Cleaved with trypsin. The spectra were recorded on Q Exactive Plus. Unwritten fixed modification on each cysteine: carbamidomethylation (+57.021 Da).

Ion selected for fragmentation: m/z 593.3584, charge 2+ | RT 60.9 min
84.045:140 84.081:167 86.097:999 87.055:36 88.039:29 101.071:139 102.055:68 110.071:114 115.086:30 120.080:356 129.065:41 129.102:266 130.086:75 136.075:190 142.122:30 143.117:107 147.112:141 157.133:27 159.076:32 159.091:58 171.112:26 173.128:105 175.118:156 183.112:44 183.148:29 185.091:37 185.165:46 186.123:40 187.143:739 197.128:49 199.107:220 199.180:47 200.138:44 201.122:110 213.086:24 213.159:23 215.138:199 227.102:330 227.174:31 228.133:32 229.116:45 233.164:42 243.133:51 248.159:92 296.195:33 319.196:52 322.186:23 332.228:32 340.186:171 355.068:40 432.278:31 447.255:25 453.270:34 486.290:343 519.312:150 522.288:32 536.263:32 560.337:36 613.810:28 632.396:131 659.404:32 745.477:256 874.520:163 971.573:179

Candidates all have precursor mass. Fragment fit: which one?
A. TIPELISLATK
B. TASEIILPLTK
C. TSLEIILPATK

A.

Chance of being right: 99%
Fragment annotation:
* 147.112 = y1+
* 248.159 = y2+
* 319.196 = y3+
* 432.278 = y4+
* 519.312 = y5+
* 632.396 = y6+
* 745.477 = y7+
* 874.520 = y8+
* 971.573 = y9+
* 486.290 = y9++
* 215.138 = b2+
* 129.102 = y1-H2O+
* 130.086 = y1-NH3+
* 197.128 = b2-H2O+
* 187.143 = a2+
* 173.128 = IS-CO internal
* 183.112 = IS-H2O internal
* 199.107 = PE-CO internal
* 199.180 = LI-CO internal
* 201.122 = IS internal
* 227.102 = PE internal
* 227.174 = LI internal
* 243.133 = EL internal
* 340.186 = IPE internal
* 453.270 = IPEL internal
* 84.045 = imm. E-H2O
* 84.081 = imm. K-NH3
* 86.097 = imm. L/I
* 102.055 = imm. E